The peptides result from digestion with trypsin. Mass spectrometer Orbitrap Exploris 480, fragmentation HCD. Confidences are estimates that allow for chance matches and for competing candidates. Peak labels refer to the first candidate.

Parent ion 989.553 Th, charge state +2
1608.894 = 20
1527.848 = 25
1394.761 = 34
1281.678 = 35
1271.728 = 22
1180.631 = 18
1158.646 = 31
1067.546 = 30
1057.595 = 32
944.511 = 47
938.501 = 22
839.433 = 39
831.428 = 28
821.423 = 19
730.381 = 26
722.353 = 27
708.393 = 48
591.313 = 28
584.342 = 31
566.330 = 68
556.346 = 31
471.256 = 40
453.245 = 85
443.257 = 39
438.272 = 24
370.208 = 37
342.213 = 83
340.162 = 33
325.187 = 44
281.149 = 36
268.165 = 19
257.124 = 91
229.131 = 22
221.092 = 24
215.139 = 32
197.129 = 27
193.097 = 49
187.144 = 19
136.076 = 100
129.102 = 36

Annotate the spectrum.
imm. Y at 136.076, b4 at 257.124, b6-H2O at 453.245, a5 at 342.213, b7-H2O at 566.330, int GY-CO at 193.097, y6 at 708.393, b6 at 471.256, y7 at 839.433, b5 at 370.208, y2 at 281.149, y11 at 1281.678, y12 at 1394.761, int IT at 215.139, b7 at 584.342, a7 at 556.346, y9 at 1067.546, int IT-H2O at 197.129, b15 at 1527.848, int GY at 221.092, a4 at 229.131, y8 at 938.501, y14 at 1608.894, y7-H2O at 821.423, int IT-CO at 187.144, y10 at 1180.631

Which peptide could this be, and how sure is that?
GAAGITILTLEVMKELGYV
Assignment confidence: 0.99